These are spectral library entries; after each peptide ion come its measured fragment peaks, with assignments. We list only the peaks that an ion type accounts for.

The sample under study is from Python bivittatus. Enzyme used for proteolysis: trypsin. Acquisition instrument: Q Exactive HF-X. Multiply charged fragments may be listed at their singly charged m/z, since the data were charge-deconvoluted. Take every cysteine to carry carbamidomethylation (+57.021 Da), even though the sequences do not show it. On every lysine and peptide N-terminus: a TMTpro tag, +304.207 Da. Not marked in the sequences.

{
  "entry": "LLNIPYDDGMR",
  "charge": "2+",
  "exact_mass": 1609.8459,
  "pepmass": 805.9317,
  "moz": [1610.853, 1248.680, 1193.562, 1133.651, 1080.478, 1063.450, 966.435, 853.351, 836.324, 758.510, 730.514, 679.239, 645.426, 617.431, 593.235, 576.207, 548.198, 531.383, 491.177, 478.208, 461.181, 418.298, 390.303, 376.150, 363.181, 346.154, 305.214, 289.133, 228.134, 189.069, 175.119, 158.092, 112.087],
  "intensity": [88, 5, 20, 3, 11, 3, 7, 30, 8, 29, 10, 2, 41, 3, 3, 3, 2, 14, 6, 46, 3, 31, 13, 4, 100, 4, 11, 2, 2, 2, 22, 5, 2],
  "ion": ["p", "b8", "y10", "b7", "y9", "y9-NH3", "y8", "y7", "y7-NH3", "b4", "a4", "int PYDDGM", "b3", "a3", "y5", "y5-NH3", "int PYDDG", "b2", "int PYDD", "y4", "y4-NH3", "b1", "a1", "int PYD", "y3", "y3-NH3", "whole tag", "y2-NH3", "int LN", "int GM", "y1", "y1-NH3", "Imm-R-NH3"]
}
Chance of being right: 0.99

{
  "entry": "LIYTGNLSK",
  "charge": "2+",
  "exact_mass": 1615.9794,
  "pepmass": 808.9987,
  "moz": [1616.986, 1199.696, 1166.676, 1086.612, 1079.643, 1051.649, 966.559, 938.566, 923.549, 852.514, 822.501, 795.494, 765.479, 748.453, 694.446, 666.451, 651.436, 538.352, 531.383, 503.388, 451.320, 418.299, 390.304, 305.215, 136.076],
  "intensity": [100, 15, 6, 25, 11, 3, 16, 2, 20, 5, 17, 11, 5, 2, 18, 4, 10, 24, 38, 5, 23, 64, 19, 23, 2],
  "ion": ["p", "y8", "b8", "y7", "b7", "a7", "b6", "a6", "y6", "b5", "y5", "b4", "y4", "y4-NH3", "b3", "a3", "y3", "y2", "b2", "a2", "y1", "b1", "a1", "whole tag", "Imm-Y"]
}
Chance of being right: 0.99

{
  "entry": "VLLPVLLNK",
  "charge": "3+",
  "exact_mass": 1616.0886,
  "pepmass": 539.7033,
  "moz": [939.657, 826.572, 798.578, 791.531, 774.505, 727.504, 678.447, 661.422, 630.451, 602.456, 565.363, 548.336, 547.354, 517.367, 451.320, 404.283, 376.288, 310.213, 305.215, 227.175, 199.181, 197.129, 169.134],
  "intensity": [6, 41, 5, 7, 1, 17, 19, 2, 100, 4, 41, 7, 1, 34, 18, 15, 2, 4, 7, 3, 5, 9, 10],
  "ion": ["b6", "b5", "a5", "y4", "y4-NH3", "b4", "y3", "y3-NH3", "b3", "a3", "y2", "y2-NH3", "y2-H2O", "b2", "y1", "b1", "a1", "int LPV", "whole tag", "int LL", "int LL-CO", "int PV", "int PV-CO"]
}
Chance of being right: 0.99

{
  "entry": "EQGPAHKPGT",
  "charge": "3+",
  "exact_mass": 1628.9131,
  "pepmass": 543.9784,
  "moz": [1629.917, 1510.863, 1356.789, 1328.794, 924.486, 896.491, 843.500, 787.428, 770.401, 769.416, 759.432, 716.390, 706.443, 570.369, 562.316, 534.322, 530.363, 434.257, 406.262, 305.215, 274.140, 256.129, 159.077, 155.082, 110.072],
  "intensity": [15, 2, 36, 18, 34, 45, 2, 85, 2, 3, 23, 10, 15, 7, 14, 2, 2, 13, 2, 63, 25, 12, 4, 12, 100],
  "ion": ["p", "b9", "b7", "a7", "b6", "a6", "y5", "b5", "b5-NH3", "b5-H2O", "a5", "b4", "y4", "int HK", "b2", "a2", "int KP", "b1", "a1", "whole tag", "y3", "y3-H2O", "y2-H2O", "int GP", "Imm-H"]
}
Chance of being right: 0.99